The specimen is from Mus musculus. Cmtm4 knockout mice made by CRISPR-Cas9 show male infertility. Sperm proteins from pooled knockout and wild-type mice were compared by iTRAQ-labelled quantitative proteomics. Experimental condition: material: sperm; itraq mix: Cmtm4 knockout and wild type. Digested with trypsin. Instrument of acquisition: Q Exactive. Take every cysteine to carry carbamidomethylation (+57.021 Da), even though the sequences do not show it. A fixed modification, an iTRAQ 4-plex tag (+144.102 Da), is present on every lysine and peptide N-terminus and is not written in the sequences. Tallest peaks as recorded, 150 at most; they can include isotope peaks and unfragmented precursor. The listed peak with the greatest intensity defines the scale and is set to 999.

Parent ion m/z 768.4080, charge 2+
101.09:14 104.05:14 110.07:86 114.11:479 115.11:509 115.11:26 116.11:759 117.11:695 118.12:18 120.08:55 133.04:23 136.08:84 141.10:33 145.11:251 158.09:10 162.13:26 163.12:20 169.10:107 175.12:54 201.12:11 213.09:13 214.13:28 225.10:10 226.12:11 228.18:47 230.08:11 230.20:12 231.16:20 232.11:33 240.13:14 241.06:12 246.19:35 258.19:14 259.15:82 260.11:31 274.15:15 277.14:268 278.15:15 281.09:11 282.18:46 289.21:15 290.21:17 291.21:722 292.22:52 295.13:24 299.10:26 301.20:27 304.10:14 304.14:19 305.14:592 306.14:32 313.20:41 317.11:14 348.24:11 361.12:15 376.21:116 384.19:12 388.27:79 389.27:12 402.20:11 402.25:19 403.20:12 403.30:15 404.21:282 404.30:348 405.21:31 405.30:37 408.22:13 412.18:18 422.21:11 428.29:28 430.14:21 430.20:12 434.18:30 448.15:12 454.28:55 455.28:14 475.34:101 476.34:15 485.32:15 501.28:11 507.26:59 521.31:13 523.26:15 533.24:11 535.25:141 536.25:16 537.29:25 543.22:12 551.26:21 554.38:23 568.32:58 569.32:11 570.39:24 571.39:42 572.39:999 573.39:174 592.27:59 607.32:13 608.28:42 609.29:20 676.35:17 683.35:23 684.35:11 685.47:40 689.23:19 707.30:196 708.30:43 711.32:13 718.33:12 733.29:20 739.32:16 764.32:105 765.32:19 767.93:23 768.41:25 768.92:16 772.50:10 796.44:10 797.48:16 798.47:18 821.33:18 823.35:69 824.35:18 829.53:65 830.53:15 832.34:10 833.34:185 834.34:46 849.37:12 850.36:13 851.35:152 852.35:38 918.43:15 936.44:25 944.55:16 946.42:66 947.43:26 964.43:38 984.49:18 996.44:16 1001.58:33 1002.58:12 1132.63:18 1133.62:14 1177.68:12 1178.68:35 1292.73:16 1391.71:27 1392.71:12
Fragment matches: M immonium 104.05, reporter 114.11, reporter 115.11, reporter 115.11, reporter 116.11, reporter 117.11, reporter isotope 118.12, C(cam) immonium 133.04, internal PA-CO 141.10, cleaved tag 145.11, internal PA 169.10, internal SI 201.12, internal GDG 230.08, a1 277.14, a1 isotope 278.15, internal IPA 282.18, y1 291.21, y1 isotope 292.22, internal MGD 304.10, b1 305.14, b1 isotope 306.14, internal GDGS 317.11, internal MGDG 361.12, a2 376.21, b2 404.21, y2 404.30, b2 isotope 405.21, y2 isotope 405.30, y3 475.34, y3 isotope 476.34, a3 507.26, b3 535.25, b3 isotope 536.25, y4-H2O 554.38, y4 572.39, y4 isotope 573.39, b4 592.27, y5 685.47, b5 707.30, b5 isotope 708.30, b6 764.32, b6 isotope 765.32, prec^2 768.41, prec^2 isotope 768.92, y6 772.50, a7 823.35, a7 isotope 824.35, y7 829.53, y7 isotope 830.53, b7-H2O 833.34, b7-H2O isotope 834.34, b7 851.35, b7 isotope 852.35, a8 936.44, y8 944.55, b8-H2O 946.42, b8-H2O isotope 947.43, b8 964.43, y9 1001.58, y9 isotope 1002.58
Proposed peptide: CVMGDGSIPAIK [0.99]
Modifications: only the fixed ones
Formula: C60[13C]6H114N16[15N]2O19S2
Calculated mass: 1534.8091 Da
Error: -5.0 ppm
Bond coverage: 11 of 11
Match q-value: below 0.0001
Protein match: Disintegrin and metalloproteinase domain-containing protein 7 (Adam7, O35227)
Protein's organism: Mus musculus
Precursor neutral mass: 1534.801 Da